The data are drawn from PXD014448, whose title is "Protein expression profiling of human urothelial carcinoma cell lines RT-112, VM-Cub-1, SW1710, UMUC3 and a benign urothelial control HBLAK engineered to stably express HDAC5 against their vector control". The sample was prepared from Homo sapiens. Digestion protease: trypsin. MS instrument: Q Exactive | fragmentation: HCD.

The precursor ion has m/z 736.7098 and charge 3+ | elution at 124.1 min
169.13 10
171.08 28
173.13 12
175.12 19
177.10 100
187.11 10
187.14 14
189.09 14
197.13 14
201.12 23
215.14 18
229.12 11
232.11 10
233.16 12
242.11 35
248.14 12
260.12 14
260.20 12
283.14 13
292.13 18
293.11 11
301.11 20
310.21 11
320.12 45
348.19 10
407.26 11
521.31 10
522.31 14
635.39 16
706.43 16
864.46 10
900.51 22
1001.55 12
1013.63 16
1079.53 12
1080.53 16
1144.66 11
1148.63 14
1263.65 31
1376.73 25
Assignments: y1 (175.12) | a1 (177.10) | internal DL-CO (201.12) | internal DL (229.12) | a2 (292.13) | internal GQD (301.11) | b2 (320.12) | internal ALY (348.19) | y4 (522.31) | y5 (635.39) | y6 (706.43) | y8 (900.51) | y9 (1001.55) | y10 (1148.63) | y11 (1263.65) | y12 (1376.73)
Peptide: [+57.0215]-FDLGQDVIDFTGHALALYR
Probability correct: 75%